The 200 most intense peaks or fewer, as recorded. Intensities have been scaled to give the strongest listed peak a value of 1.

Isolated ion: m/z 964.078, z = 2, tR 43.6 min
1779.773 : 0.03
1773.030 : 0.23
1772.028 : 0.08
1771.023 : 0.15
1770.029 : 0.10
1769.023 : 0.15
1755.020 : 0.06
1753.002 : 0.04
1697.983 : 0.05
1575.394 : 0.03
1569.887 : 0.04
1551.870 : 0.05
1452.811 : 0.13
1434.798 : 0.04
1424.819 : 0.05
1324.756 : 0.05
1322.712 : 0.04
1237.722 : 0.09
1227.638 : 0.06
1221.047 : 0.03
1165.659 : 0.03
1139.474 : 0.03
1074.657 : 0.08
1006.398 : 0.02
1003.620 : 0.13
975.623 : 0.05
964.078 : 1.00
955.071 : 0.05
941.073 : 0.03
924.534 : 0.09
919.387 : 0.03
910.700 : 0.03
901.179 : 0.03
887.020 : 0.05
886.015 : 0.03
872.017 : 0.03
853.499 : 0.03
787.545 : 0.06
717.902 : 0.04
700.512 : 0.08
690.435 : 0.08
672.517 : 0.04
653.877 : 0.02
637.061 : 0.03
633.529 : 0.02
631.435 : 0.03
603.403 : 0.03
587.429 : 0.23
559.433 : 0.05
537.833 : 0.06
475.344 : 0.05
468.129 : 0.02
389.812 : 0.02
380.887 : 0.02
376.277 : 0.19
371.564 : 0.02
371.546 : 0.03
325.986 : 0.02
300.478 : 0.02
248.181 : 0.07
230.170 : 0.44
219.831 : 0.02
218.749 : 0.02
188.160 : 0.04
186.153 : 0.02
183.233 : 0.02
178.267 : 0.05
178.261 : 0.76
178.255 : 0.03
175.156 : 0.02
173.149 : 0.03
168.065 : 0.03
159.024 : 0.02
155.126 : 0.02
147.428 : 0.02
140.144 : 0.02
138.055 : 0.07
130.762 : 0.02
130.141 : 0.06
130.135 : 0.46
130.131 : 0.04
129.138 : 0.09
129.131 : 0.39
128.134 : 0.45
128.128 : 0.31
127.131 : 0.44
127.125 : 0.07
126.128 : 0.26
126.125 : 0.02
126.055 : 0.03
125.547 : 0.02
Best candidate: [TMT6plex]-K[TMT6plex]LSSEAYSQVK[TMT6plex]
Estimated confidence: secure
Competing matches: -
Modified residues: a TMT 6/10/11-plex tag on the N-terminus, a TMT 6/10/11-plex tag on K1 and a TMT 6/10/11-plex tag on K11 | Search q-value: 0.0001 | Observed mass: 1926.141 Da
Matched peaks: 126.125 [tag reporter]; 126.128 [tag reporter]; 127.125 [tag reporter]; 127.131 [tag reporter]; 128.128 [tag reporter]; 128.134 [tag reporter]; 129.131 [tag reporter]; 129.138 [tag reporter]; 130.131 [tag reporter]; 130.135 [tag reporter]; 130.141 [tag reporter]; 230.170 [whole tag]; 376.277 [y1]; 475.344 [y2]; 537.833 [b6²⁺]; 559.433 [a1]; 587.429 [b1]; 603.403 [y3]; 653.877 [b8-H2O²⁺]; 672.517 [a2]; 690.435 [y4]; 700.512 [b2]; 717.902 [b9-H2O²⁺]; 787.545 [b3]; 853.499 [y5]; 924.534 [y6]; 955.071 [precursor-H2O²⁺]; 964.078 [precursor²⁺]; 975.623 [a5]; 1003.620 [b5]; 1074.657 [b6]; 1227.638 [y9]; 1237.722 [b7]; 1322.712 [y10-H2O]; 1324.756 [b8]; 1424.819 [a9]; 1434.798 [b9-H2O]; 1452.811 [b9]; 1551.870 [b10]

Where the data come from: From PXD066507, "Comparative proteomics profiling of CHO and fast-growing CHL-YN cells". Taxonomy: Cricetulus griseus. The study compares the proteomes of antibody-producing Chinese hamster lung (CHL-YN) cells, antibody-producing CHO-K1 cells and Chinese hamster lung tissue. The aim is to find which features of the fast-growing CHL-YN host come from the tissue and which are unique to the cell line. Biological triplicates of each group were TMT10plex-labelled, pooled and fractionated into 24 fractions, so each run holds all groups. Conditions of this sample: tmt channels: CHO-K1-IgG cells, CHL-YN-IgG cells, lung tissue (triplicates); fraction: 24. The protease here was trypsin. Recorded with HCD fragmentation (instrument: Orbitrap Fusion Lumos).